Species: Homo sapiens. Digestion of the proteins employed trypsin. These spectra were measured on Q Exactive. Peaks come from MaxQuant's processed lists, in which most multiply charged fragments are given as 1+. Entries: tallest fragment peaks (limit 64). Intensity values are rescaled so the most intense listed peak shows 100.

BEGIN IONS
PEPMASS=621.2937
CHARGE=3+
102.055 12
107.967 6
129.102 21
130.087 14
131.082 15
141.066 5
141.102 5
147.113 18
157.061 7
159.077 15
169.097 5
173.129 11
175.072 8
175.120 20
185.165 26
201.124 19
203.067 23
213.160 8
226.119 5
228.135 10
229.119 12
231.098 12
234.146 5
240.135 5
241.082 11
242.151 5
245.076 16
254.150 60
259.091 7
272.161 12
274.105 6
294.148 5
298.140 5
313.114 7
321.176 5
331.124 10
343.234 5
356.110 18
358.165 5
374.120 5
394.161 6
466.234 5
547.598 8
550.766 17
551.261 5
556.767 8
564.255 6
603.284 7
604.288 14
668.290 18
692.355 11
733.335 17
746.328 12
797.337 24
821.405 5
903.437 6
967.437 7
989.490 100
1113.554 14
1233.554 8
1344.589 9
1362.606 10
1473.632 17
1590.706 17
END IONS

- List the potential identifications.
  - ASLVEEDEPAEKENSSK, 99%

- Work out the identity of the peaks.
  102.06 Imm-E, 129.10 y1-H2O+, 130.09 y1-NH3+, 131.08 a2+, 141.07 b2-H2O+, 141.10 internal-PA-CO, 147.11 y1+, 157.06 internal-SS-H2O, 159.08 b2+, 169.10 internal-PA, 173.13 internal-SL-CO, 175.07 internal-SS, 185.17 internal-LV-CO, 201.12 internal-SL, 213.16 internal-LV, 229.12 internal-VE, 231.10 internal-EE-CO, 234.15 y2+, 241.08 internal-EE-H2O, 245.08 internal-ED, 254.15 b3-H2O+, 259.09 internal-EE, 272.16 b3+, 298.14 internal-EPA, 313.11 internal-ENS-H2O, 321.18 y3+, 331.12 internal-ENS, 356.11 internal-EED-H2O, 374.12 internal-EED, 550.77 y10-H2O++, 551.26 y10-NH3++, 564.26 y5+, 692.36 y6+, 746.33 y13++, 821.41 y7+, 989.49 y9+, 1233.55 y11+, 1344.59 y12-H2O+, 1362.61 y12+, 1473.63 y13-H2O+, 1590.71 y14+

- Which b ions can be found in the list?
  b2 and b3.

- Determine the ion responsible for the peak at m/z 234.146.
  m/z 234.146: y2+, the last 2 residues (SK), charge 1+.

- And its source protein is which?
  CCAAT/enhancer-binding protein zeta (CEBPZ, Q03701), residues 99 to 115.

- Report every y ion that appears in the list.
  y1, y2, y3, y5, y6, y7, y9, y11, y12, y13 and y14.